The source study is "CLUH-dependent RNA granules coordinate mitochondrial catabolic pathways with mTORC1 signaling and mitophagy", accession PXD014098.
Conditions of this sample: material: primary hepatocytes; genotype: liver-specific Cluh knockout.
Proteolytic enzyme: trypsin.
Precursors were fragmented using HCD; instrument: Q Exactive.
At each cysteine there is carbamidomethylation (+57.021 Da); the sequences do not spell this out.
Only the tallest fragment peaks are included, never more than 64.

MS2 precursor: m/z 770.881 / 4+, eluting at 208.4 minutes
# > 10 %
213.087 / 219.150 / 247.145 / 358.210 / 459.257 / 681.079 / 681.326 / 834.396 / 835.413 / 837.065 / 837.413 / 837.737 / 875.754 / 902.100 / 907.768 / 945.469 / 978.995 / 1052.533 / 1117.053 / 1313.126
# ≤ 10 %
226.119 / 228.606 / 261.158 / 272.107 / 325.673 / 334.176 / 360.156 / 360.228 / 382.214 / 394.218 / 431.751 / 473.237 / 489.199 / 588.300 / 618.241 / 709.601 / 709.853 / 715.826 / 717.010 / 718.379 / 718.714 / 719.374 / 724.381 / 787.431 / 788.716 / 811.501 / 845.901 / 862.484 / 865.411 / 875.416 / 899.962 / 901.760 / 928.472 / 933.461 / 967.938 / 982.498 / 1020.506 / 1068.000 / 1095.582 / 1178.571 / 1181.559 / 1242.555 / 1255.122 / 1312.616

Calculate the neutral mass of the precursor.
By the relation M = (m/z − 1.00728) × 4, M is 3079.495 Da.

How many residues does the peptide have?
Peptide length = 27 residues.

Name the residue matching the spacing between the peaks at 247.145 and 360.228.
Spacing 113.083 -> leucine or isoleucine (L/I), residue mass 113.084.

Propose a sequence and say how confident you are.
1) FVIPDFEEFTGHVDRIFEDAKEPTGGK, high

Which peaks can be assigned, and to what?
261.158 [y3], 459.257 [y5], 588.300 [y6], 787.431 [y8], 394.218 [y8^2], 1178.571 [y11], 724.381 [y13^2], 899.962 [y16^2], 928.472 [y17^2], 978.995 [y18^2], 1052.533 [y19^2], 1117.053 [y20^2], 1181.559 [y21^2], 1255.122 [y22^2], 837.065 [y22^3], 1312.616 [y23^2], 875.416 [y23^3], 907.768 [y24^3], 681.079 [y24^4], 945.469 [y25^3], 247.145 [b2], 360.228 [b3], 719.374 [b6], 219.150 [a2], 213.087 [int PD], 360.156 [int PDF], 473.237 [int IPDF], 489.199 [int PDFE], 618.241 [int PDFEE], 681.326 [y24^4 isotope], 875.754 [y23^3 isotope], 1313.126 [y23^2 isotope]